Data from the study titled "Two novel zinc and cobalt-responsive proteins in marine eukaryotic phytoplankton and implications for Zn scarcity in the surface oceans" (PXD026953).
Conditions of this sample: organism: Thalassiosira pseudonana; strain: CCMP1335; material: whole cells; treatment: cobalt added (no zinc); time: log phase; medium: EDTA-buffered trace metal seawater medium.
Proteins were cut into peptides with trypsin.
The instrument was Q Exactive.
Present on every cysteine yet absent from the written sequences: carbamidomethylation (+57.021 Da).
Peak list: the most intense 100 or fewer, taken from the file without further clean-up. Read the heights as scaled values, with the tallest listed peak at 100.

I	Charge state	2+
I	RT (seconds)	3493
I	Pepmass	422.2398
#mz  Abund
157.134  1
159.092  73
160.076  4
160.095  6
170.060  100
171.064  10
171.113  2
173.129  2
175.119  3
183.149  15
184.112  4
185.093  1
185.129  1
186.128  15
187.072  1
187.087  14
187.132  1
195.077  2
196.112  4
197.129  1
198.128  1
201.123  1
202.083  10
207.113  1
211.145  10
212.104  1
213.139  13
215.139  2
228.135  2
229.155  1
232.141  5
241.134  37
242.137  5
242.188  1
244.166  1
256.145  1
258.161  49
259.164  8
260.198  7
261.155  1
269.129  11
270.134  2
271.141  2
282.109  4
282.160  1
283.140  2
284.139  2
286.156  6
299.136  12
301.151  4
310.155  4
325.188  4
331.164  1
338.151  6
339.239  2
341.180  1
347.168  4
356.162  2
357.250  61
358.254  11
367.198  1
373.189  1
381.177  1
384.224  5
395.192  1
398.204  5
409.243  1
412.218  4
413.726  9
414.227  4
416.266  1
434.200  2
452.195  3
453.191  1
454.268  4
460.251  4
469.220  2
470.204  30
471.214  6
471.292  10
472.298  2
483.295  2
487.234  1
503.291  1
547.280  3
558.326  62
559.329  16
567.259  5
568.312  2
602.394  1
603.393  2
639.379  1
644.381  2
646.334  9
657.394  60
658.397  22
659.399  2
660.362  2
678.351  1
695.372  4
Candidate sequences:
1. WVSNPLK, probability 99%
Mods: none
Theoretical neutral mass: 842.4650 Da
Matched intensity: 61%
Measured neutral mass: 842.465 Da
Order not fixed by the main ion series: L6-K7
Explained peaks:
- 159.092: Imm-W
- 160.095: Imm-W 13C
- 183.149: int(PL-CO)
- 202.083: int(SN)
- 211.145: int(PL)
- 212.104: int(NP)
- 242.188: y2-H2O
- 258.161: a2
- 259.164: a2 13C
- 260.198: y2
- 283.140: int(VSN-H2O)
- 286.156: b2
- 299.136: int(SNP)
- 301.151: int(VSN)
- 325.188: int(NPL)
- 339.239: y3-H2O
- 357.250: y3
- 358.254: y3 13C
- 373.189: b3
- 398.204: int(VSNP)
- 412.218: int(SNPL)
- 413.726: p-NH3++
- 414.227: p-NH3++ 13C
- 454.268: y4-NH3
- 469.220: b4-H2O
- 470.204: b4-NH3
- 471.292: y4
- 472.298: y4 13C
- 487.234: b4
- 558.326: y5
- 559.329: y5 13C
- 567.259: b5-NH3
- 639.379: y6-H2O
- 657.394: y6
- 658.397: y6 13C
- 659.399: y6 13C2